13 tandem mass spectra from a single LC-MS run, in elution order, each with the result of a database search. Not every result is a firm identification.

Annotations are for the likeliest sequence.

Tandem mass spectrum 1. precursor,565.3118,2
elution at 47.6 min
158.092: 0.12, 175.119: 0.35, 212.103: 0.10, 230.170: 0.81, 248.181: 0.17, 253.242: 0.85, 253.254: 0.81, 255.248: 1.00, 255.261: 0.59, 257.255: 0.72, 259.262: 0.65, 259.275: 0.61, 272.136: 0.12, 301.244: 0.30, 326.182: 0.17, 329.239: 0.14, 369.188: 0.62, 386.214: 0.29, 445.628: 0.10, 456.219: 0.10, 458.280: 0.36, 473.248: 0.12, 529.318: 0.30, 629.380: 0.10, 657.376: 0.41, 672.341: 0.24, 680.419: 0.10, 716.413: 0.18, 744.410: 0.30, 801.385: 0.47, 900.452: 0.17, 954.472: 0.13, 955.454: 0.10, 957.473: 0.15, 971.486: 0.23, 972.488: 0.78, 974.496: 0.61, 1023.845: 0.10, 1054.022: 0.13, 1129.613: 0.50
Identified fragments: 175.12 is y1, 386.21 is y4, 473.25 is y5, 672.34 is y7, 801.39 is y8, 329.24 is b1, 458.28 is b2, 529.32 is b3, 657.38 is b4, 744.41 is b5, 158.09 is y1-17, 272.14 is y3-17, 369.19 is y4-17, 456.22 is y5-17, 301.24 is a1, 629.38 is a4, 716.41 is a5, 1129.61 is precursor, 212.10 is int. PGG, 230.17 is tag ion
Likeliest peptide: [TMT6plex]-VEAQSPGGR
Certainty: confident, 99%
Lower-ranked matches: none found
Measured neutral mass: 1128.609 Da

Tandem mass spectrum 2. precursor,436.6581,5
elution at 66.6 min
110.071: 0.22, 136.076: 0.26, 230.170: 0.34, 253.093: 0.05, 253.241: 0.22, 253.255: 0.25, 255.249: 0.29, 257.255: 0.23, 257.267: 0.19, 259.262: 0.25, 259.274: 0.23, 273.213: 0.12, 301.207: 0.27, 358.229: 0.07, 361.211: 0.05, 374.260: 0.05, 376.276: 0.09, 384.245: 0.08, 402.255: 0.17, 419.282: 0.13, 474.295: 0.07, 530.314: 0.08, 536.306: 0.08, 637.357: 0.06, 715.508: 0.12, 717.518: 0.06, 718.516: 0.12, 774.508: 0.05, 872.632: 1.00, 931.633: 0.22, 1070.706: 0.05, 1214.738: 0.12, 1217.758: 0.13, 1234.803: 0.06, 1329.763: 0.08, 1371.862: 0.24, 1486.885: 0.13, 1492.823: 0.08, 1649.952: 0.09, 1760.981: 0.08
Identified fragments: 376.28 is y1, 931.63 is y4, 1234.80 is y6, 1371.86 is y7, 1486.89 is y8, 1649.95 is y9, 301.21 is b1, 402.26 is b2, 530.31 is b3, 1070.71 is y5-17, 1760.98 is y10-17, 384.25 is b2-18, 273.21 is a1, 374.26 is a2, 110.07 is imm. H, 136.08 is imm. Y, 230.17 is tag ion
Likeliest peptide: [TMT6plex]-ATQYDHFRPTK[TMT6plex]K[TMT6plex]
Certainty: confident, 99%
Lower-ranked matches: none found
Measured neutral mass: 2178.254 Da

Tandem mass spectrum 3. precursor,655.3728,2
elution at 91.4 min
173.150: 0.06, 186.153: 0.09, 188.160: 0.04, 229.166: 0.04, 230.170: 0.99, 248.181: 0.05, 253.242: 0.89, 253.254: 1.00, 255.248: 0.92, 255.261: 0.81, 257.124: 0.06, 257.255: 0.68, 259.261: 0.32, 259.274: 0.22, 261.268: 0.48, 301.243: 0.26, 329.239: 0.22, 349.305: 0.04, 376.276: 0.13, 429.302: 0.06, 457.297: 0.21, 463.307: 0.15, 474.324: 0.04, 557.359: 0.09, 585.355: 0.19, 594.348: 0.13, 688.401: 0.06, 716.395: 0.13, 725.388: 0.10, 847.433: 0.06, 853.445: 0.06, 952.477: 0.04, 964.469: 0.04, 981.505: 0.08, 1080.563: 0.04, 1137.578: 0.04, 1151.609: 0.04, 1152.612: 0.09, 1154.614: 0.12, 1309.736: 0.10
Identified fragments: 376.28 is y1, 463.31 is y2, 594.35 is y3, 725.39 is y4, 853.45 is y5, 981.51 is y6, 329.24 is b1, 457.30 is b2, 585.36 is b3, 716.40 is b4, 847.43 is b5, 964.47 is y6-17, 301.24 is a1, 429.30 is a2, 557.36 is a3, 688.40 is a4, 1309.74 is precursor, 230.17 is tag ion
Likeliest peptide: [TMT6plex]-VQQMMSK[TMT6plex]
Certainty: confident, 99%
Lower-ranked matches: none found
Measured neutral mass: 1308.731 Da

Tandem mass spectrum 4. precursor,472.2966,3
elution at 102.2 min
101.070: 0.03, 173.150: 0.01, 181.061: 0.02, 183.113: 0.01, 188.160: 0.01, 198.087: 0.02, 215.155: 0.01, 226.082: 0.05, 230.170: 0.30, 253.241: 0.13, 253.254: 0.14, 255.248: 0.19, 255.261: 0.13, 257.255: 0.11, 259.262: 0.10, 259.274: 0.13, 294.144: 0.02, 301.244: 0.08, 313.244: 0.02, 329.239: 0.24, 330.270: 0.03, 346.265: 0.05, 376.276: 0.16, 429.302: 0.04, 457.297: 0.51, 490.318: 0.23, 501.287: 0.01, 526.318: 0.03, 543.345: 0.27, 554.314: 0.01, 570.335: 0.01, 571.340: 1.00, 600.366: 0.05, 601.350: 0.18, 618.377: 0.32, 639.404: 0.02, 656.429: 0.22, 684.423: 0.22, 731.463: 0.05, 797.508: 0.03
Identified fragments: 376.28 is y1, 490.32 is y2, 618.38 is y3, 731.46 is y4, 329.24 is b1, 457.30 is b2, 571.34 is b3, 684.42 is b4, 797.51 is b5, 600.37 is y3-18, 601.35 is y3-17, 554.31 is b3-17, 301.24 is a1, 429.30 is a2, 543.35 is a3, 656.43 is a4, 101.07 is imm. Q, 230.17 is tag ion
Likeliest peptide: [TMT6plex]-VQNLIQNK[TMT6plex]
Certainty: confident, 99%
Lower-ranked matches: none found
Measured neutral mass: 1413.868 Da

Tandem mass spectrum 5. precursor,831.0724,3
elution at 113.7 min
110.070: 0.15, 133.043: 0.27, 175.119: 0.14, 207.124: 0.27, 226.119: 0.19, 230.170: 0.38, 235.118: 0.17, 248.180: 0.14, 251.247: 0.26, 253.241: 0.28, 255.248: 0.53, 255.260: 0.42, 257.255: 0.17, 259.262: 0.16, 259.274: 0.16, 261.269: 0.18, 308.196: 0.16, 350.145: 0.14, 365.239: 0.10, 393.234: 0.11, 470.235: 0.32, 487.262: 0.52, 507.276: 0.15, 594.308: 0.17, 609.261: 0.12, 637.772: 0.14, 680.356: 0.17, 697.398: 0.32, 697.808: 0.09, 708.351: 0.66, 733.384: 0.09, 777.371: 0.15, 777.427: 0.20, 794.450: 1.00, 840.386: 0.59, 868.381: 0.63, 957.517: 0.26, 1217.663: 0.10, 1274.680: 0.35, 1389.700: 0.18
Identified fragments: 175.12 is y1, 487.26 is y4, 697.40 is y6, 794.45 is y7, 957.52 is y8, 1217.66 is y10, 1274.68 is y11, 393.23 is b1, 507.28 is b2, 594.31 is b3, 708.35 is b4, 868.38 is b5, 609.26 is b8(2+), 637.77 is b9(2+), 470.24 is y4-17, 777.43 is y7-17, 365.24 is a1, 680.36 is a4, 840.39 is a5, 207.12 is int. PH-28, 226.12 is int. PQ, 235.12 is int. PH, 308.20 is int. PPI, 350.15 is int. PHD, 110.07 is imm. H, 133.04 is imm. C(cam), 230.17 is tag ion
Likeliest peptide: [TMT6plex]-YNSNC[Carbamidomethyl]PHDGFLYPPIPQSR
Certainty: confident, 99%
Lower-ranked matches: none found
Measured neutral mass: 2490.195 Da

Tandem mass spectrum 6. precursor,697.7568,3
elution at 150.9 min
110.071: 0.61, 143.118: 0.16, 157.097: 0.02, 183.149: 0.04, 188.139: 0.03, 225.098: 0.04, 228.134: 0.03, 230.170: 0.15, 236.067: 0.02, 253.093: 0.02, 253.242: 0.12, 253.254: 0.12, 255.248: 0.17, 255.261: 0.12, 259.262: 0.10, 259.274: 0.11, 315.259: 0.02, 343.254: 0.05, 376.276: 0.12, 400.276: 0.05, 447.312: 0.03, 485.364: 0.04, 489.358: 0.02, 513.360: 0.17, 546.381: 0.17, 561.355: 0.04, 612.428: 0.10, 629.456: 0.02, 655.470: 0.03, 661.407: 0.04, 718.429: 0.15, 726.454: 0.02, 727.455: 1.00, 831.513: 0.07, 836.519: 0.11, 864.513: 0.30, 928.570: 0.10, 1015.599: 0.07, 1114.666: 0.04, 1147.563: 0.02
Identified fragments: 376.28 is y1, 489.36 is y2, 546.38 is y3, 661.41 is y4, 718.43 is y5, 831.51 is y6, 928.57 is y7, 1015.60 is y8, 1114.67 is y9, 343.25 is b1, 400.28 is b2, 513.36 is b3, 612.43 is b4, 727.46 is b5, 864.51 is b6, 315.26 is a1, 485.36 is a3, 836.52 is a6, 225.10 is int. DH-28, 253.09 is int. DH, 110.07 is imm. H, 230.17 is tag ion
Likeliest peptide: [TMT6plex]-IGLVDHIVSPLGDGLK[TMT6plex]
Certainty: confident, 99%
Lower-ranked matches: none found
Measured neutral mass: 2090.249 Da

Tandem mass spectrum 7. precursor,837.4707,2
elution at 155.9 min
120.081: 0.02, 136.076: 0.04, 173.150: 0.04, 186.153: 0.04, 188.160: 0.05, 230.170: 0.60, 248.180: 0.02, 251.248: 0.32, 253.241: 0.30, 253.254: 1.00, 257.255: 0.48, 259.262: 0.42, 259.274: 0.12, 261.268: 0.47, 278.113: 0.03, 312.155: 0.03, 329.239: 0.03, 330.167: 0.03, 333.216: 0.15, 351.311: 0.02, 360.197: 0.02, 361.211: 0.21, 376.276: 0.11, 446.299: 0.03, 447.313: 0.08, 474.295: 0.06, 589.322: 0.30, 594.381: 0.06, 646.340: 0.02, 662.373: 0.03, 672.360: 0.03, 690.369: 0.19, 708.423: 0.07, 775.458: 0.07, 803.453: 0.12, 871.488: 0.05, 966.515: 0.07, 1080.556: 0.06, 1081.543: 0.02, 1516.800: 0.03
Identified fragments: 376.28 is y1, 447.31 is y2, 594.38 is y3, 708.42 is y4, 871.49 is y5, 361.21 is b1, 474.30 is b2, 589.32 is b3, 690.37 is b4, 803.45 is b5, 966.52 is b6, 1080.56 is b7, 672.36 is b4-18, 333.22 is a1, 446.30 is a2, 662.37 is a4, 775.46 is a5, 312.16 is int. IDT-18, 330.17 is int. IDT, 120.08 is imm. F, 136.08 is imm. Y, 230.17 is tag ion
Likeliest peptide: [TMT6plex]-MIDTLYNFAK[TMT6plex]
Certainty: confident, 99%
Lower-ranked matches: none found
Measured neutral mass: 1672.927 Da

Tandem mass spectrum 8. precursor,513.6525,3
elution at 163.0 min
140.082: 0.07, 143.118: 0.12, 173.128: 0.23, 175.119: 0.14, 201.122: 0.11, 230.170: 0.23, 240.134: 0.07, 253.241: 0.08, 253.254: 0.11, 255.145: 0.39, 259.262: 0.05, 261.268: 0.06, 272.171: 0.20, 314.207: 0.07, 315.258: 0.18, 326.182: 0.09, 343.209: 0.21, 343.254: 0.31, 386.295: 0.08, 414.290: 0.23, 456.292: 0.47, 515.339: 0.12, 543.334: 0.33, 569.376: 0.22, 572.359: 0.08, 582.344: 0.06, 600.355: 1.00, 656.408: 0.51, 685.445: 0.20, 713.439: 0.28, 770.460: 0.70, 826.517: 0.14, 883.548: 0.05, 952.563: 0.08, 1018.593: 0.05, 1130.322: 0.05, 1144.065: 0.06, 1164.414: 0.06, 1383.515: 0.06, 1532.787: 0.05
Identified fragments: 175.12 is y1, 272.17 is y2, 343.21 is y3, 456.29 is y4, 569.38 is y5, 656.41 is y6, 826.52 is y8, 343.25 is b1, 414.29 is b2, 543.33 is b3, 600.36 is b4, 713.44 is b5, 770.46 is b6, 883.55 is b7, 255.15 is y2-17, 326.18 is y3-17, 582.34 is b4-18, 952.56 is b8-18, 315.26 is a1, 386.30 is a2, 515.34 is a3, 572.36 is a4, 685.45 is a5, 173.13 is int. LS-28, 201.12 is int. LS, 314.21 is int. LSL, 230.17 is tag ion
Likeliest peptide: [TMT6plex]-IAEGLGLSLLAPR
Certainty: confident, 99%
Lower-ranked matches: none found
Measured neutral mass: 1537.936 Da

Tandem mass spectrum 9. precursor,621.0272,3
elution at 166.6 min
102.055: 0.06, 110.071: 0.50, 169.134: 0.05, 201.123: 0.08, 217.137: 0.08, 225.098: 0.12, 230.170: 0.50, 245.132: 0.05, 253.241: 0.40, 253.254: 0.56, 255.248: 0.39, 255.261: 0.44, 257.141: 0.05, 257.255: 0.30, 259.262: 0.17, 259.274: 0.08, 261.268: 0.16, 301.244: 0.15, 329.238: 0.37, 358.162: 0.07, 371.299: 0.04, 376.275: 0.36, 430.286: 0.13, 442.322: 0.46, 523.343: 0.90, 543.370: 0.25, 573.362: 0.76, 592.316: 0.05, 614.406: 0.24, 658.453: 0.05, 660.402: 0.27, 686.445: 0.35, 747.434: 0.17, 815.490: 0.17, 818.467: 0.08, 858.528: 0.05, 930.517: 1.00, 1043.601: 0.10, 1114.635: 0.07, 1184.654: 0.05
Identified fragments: 376.28 is y1, 523.34 is y2, 660.40 is y3, 747.43 is y4, 818.47 is y5, 329.24 is b1, 442.32 is b2, 573.36 is b3, 686.45 is b4, 815.49 is b5, 930.52 is b6, 1043.60 is b7, 1114.64 is b8, 301.24 is a1, 658.45 is a4, 217.14 is int. IM-28, 225.10 is int. SH, 245.13 is int. IM, 358.16 is int. LED, 102.06 is imm. E, 110.07 is imm. H, 230.17 is tag ion
Likeliest peptide: [TMT6plex]-VIMLEDLASHFK[TMT6plex]
Certainty: confident, 99%
Lower-ranked matches: none found
Measured neutral mass: 1860.060 Da

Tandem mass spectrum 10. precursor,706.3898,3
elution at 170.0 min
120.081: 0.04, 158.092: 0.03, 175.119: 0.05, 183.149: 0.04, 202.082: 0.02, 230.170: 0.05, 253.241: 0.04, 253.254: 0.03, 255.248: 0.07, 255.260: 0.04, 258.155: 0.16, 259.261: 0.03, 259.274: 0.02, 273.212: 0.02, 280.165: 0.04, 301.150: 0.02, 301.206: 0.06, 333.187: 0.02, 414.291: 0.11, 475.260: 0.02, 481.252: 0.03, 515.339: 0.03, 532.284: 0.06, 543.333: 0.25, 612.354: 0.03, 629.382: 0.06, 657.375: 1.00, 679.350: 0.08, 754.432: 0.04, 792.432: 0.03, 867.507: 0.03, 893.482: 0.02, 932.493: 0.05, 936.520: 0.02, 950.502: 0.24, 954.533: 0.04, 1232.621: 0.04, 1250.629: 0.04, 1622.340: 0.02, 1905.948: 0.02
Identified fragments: 175.12 is y1, 333.19 is y3, 475.26 is y5, 532.28 is y6, 679.35 is y7, 792.43 is y8, 893.48 is y9, 950.50 is y10, 301.21 is b1, 414.29 is b2, 543.33 is b3, 657.38 is b4, 754.43 is b5, 867.51 is b6, 158.09 is y1-17, 258.16 is y2-18, 932.49 is y10-18, 273.21 is a1, 515.34 is a3, 629.38 is a4, 202.08 is int. SN, 301.15 is int. SNV, 120.08 is imm. F, 230.17 is tag ion
Likeliest peptide: [TMT6plex]-ALENPLSNVGTLFGAAGTR
Certainty: confident, 99%
Lower-ranked matches: none found
Measured neutral mass: 2116.148 Da

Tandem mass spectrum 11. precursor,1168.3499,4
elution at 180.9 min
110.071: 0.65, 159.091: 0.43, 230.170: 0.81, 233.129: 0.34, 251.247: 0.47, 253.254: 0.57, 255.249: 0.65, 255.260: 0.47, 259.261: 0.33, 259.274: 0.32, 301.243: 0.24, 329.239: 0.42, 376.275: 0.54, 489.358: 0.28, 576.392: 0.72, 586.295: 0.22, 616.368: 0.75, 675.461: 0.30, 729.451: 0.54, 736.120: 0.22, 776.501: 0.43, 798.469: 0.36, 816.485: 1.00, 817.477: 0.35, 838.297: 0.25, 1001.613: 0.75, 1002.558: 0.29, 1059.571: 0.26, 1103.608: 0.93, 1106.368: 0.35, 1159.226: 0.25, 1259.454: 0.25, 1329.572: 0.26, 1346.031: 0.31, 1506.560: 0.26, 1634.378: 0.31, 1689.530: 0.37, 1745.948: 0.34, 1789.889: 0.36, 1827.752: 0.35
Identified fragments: 376.28 is y1, 489.36 is y2, 576.39 is y3, 675.46 is y4, 776.50 is y5, 1001.61 is y7, 329.24 is b1, 616.37 is b4, 729.45 is b5, 816.49 is b6, 1002.56 is b7, 1103.61 is b8, 798.47 is b6-18, 301.24 is a1, 110.07 is imm. H, 159.09 is imm. W, 230.17 is tag ion
Likeliest peptide: [TMT6plex]-VVGMLSWTPYINHDGQTLFC[Carbamidomethyl]DVTHPETLNNPQTVSLK[TMT6plex]
Certainty: fairly confident, 90%
Lower-ranked matches: none found
Measured neutral mass: 4669.370 Da

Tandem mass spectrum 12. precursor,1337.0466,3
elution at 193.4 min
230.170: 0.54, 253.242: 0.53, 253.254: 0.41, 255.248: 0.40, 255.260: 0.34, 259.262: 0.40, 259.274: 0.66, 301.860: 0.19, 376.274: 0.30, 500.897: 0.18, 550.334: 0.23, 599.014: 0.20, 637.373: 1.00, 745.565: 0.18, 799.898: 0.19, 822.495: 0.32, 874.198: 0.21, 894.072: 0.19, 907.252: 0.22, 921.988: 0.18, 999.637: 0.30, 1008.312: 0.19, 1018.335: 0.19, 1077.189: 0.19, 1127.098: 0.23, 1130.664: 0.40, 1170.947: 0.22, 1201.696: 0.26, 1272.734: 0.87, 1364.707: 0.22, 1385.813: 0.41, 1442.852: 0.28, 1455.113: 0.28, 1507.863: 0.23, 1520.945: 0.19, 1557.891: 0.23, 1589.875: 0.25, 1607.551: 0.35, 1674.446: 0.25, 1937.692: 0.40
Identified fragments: 376.27 is y1, 550.33 is y3, 637.37 is y4, 1589.88 is y13, 999.64 is b5, 1130.66 is b6, 1201.70 is b7, 1272.73 is b8, 1385.81 is b9, 1442.85 is b10
Likeliest peptide: [TMT6plex]-GK[TMT6plex]NQLMAAIGMNTEDSSNVLLDLGEQAISSSK[TMT6plex]
Certainty: fairly confident, 90%
Lower-ranked matches: none found
Measured neutral mass: 4008.118 Da

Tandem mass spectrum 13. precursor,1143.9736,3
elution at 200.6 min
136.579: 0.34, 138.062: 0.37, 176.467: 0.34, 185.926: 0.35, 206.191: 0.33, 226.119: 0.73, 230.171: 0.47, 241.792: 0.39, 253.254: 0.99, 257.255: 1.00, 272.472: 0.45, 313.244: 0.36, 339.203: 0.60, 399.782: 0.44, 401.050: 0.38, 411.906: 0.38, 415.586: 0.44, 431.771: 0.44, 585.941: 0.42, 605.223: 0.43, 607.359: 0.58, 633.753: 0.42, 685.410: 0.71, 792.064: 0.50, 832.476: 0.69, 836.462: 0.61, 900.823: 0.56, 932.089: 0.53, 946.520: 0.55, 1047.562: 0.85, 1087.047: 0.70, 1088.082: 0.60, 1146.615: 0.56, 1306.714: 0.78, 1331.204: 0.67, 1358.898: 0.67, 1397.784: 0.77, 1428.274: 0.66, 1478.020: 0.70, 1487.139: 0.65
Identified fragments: 607.36 is y4, 685.41 is b4, 832.48 is b5, 946.52 is b6, 1047.56 is b7, 1146.62 is b8, 230.17 is tag ion
Likeliest peptide: [TMT6plex]-LQDVFNTVGSETIQLPQIVVIGNQSSGK[TMT6plex]
Certainty: tentative, 60%
Lower-ranked matches: none found
Measured neutral mass: 3428.899 Da

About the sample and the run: Origin (species): Mytilus galloprovincialis. The sample: material: oocytes; multiplexed conditions: seawater control, DMSO 1.5 M, ethylene glycol 1.5 M, each cryoprotectant with flash freezing or monitored slow freezing; fraction: 7. Protein digestion was performed with trypsin. Note that the instrument was LTQ Orbitrap Elite.